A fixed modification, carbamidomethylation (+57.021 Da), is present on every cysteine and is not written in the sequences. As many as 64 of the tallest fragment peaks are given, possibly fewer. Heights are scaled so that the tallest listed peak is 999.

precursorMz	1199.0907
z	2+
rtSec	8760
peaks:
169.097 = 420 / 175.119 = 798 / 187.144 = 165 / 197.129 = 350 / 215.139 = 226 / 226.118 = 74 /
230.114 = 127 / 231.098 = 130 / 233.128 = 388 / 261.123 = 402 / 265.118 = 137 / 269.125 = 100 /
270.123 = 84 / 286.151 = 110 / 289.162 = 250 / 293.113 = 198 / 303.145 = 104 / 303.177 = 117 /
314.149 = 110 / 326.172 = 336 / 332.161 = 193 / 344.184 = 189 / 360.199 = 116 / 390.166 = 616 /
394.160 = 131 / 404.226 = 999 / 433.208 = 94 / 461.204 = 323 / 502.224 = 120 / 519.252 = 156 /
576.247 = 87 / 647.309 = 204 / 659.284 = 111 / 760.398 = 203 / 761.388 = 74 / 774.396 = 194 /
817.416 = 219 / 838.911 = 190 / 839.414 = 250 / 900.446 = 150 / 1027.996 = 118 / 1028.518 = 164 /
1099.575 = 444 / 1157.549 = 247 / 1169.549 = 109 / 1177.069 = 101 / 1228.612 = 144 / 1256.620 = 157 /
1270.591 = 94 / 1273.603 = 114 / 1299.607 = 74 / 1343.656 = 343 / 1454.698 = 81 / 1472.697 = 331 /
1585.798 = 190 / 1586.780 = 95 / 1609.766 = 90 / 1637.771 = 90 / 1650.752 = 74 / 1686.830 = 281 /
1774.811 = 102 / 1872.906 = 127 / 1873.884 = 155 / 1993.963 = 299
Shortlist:
  LTEYVDEYREPLEQLDTQR | 0.99
Modifications: none
Matched intensity: 48%
Bonds covered: 11 of 18
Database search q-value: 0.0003
Peptide ends: one end was not made by the enzyme
Assigned peaks:
175.119	y(1)
303.177	y(2)
404.226	y(3)
519.252	y(4)
760.398	y(6)
1099.575	y(9)
1228.612	y(10)
774.396	y(12)^2
838.911	y(13)^2
215.139	b(2)
344.184	b(3)
1169.549	b(9)
1637.771	b(13)
286.151	y(2)-17
502.224	y(4)-17
1774.811	y(14)-17
1872.906	y(15)-18
1873.884	y(15)-17
197.129	b(2)-18
326.172	b(3)-18
187.144	a(2)
1609.766	a(13)
230.114	int(TQ)
231.098	int(TE)
265.118	int(EY-28)
293.113	int(EY)
394.160	int(TEY)
839.414	y(13)^2+i

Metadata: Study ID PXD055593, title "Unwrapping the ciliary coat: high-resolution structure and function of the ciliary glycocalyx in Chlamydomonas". The sample analysed here came from Chlamydomonas reinhardtii. Proteins were subjected to digestion with trypsin. Precursors were fragmented using HCD; instrument: Q Exactive HF.